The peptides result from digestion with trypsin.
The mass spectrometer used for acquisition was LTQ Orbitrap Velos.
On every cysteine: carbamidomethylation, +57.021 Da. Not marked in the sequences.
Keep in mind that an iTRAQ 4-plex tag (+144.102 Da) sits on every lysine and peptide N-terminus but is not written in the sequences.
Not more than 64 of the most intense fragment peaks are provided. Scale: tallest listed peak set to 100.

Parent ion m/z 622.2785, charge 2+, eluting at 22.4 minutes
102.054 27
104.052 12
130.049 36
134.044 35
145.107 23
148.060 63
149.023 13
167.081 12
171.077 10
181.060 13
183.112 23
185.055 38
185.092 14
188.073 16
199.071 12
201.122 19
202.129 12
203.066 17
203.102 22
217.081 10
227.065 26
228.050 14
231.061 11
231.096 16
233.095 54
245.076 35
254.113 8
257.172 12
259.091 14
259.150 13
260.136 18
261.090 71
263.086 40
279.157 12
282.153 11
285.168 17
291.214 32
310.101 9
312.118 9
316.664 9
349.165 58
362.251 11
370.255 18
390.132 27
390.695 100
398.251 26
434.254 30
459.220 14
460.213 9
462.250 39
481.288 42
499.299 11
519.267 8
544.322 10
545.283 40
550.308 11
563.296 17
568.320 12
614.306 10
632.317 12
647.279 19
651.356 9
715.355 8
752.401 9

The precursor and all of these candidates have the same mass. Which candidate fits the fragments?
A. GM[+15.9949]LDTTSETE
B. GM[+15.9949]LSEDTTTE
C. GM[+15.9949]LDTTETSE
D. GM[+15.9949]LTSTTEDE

Select D (GM[+15.9949]LTSTTEDE).

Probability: 99%
Matched peaks: 148.06: y1, 349.17: b2, 545.28: b4-H2O, 263.09: y2, 462.25: b3, 130.05: y1-H2O, 245.08: y2-H2O, 434.25: a3, 102.05: E immonium, 398.25: b3-CH4SO, 145.11: whole tag, 285.17: b2-CH4SO, 563.30: b4, 104.05: M immonium, 202.13: b1, 632.32: b5-H2O, 499.30: b4-CH4SO